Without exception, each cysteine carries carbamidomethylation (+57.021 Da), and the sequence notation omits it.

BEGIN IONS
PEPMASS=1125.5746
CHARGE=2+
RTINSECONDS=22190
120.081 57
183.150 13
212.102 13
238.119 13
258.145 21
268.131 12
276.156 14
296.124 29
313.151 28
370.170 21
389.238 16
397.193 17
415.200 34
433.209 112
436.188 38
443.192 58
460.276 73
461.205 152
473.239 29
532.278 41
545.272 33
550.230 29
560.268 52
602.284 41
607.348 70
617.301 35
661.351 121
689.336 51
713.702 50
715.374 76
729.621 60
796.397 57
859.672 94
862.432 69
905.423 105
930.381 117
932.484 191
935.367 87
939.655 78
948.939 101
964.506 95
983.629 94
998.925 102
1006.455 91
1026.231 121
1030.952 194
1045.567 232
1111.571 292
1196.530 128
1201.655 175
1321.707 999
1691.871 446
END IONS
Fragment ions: 120.081 is immonium F, 258.145 is y2-H2O, 276.156 is y2, 296.124 is b3-H2O, 313.151 is internal PTN, 370.170 is internal GPTN, 389.238 is y3, 433.209 is a4, 443.192 is b4-H2O, 460.276 is y4, 461.205 is b4, 473.239 is internal PIFD, 532.278 is a5, 560.268 is b5, 602.284 is internal PIFDE, 607.348 is y5, 617.301 is b6, 661.351 is y11^2, 964.506 is y8, 1111.571 is y9, 1321.707 is y11
Matches:
#1 [Gln->pyro-Glu]-QTTFVGPTNPIFDELFALEK: 99%
Elemental formula: C106H156N22O32 | Precursor mass error: +4.0 ppm | Backbone bonds with an ion: 10 of 19 | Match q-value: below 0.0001 | Organism: Toxoplasma gondii

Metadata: Species in the dataset: Homo sapiens and Toxoplasma gondii RH. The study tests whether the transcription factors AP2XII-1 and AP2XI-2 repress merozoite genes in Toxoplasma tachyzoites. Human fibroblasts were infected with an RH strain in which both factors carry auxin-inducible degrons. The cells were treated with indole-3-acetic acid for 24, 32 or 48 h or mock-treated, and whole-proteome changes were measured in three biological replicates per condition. Sample details: strain: RH AP2XII-1 mAID / AP2XI-2 mAID; material: infected human foreskin fibroblast cells; genotype: AP2XII-1 and AP2XI-2 conditional double knockdown (auxin-inducible degron); treatment: indole-3-acetic acid (AP2 depletion); time: 48 h; medium: DMEM with 10% fetal bovine serum. Enzyme used for proteolysis: trypsin. The instrument in this experiment was Q Exactive HF.